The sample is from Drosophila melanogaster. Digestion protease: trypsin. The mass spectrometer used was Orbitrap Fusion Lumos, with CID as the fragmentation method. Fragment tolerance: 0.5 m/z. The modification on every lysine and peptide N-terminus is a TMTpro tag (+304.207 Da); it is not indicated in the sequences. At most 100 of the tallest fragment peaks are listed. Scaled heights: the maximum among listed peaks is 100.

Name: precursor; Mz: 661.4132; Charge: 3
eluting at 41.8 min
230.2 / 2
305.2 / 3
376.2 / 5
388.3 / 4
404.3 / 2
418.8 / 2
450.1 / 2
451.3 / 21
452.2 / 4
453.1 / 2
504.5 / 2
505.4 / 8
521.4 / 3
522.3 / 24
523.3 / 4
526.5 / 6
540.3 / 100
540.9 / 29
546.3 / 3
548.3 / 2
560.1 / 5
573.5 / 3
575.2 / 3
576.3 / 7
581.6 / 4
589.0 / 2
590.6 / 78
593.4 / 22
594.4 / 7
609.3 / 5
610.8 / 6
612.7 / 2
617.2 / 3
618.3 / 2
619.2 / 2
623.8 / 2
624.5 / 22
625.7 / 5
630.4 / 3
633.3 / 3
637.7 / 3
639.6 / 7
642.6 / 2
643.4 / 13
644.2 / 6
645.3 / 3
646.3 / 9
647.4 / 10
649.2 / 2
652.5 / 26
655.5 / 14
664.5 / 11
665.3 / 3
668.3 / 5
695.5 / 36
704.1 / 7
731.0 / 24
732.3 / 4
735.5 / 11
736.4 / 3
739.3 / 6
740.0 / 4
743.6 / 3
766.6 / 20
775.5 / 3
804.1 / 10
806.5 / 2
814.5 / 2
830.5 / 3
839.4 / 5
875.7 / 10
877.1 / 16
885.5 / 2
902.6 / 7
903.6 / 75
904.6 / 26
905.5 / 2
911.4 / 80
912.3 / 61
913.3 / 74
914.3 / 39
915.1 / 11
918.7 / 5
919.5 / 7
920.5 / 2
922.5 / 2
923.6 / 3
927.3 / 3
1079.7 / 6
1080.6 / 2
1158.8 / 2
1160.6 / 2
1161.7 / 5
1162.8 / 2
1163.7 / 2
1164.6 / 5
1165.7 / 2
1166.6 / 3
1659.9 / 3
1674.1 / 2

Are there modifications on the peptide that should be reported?
No reportable modification.

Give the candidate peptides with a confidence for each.
AEAAKPAAAAAK [99%]

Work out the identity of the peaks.
- b5^2, 540.3
- y7, 903.6
- b9^2, 695.5
- y7 isotope, 904.6
- b10^2, 731.0
- y2, 522.3
- y3, 593.4
- b7^2, 624.5
- y1, 451.3
- b11^2, 766.6
- precursor-H2O^3, 655.5
- y4, 664.5
- y5, 735.5
- b4, 647.4
- y11^2, 804.1
- y9^2, 704.1
- b3, 576.3
- y3 isotope, 594.4
- b5, 1079.7
- b1, 376.2
- y2 isotope, 523.3
- y4 isotope, 665.3
- y5 isotope, 736.4
- a3, 548.3
- b5 isotope, 1080.6
- y6, 806.5
- b6^2, 589.0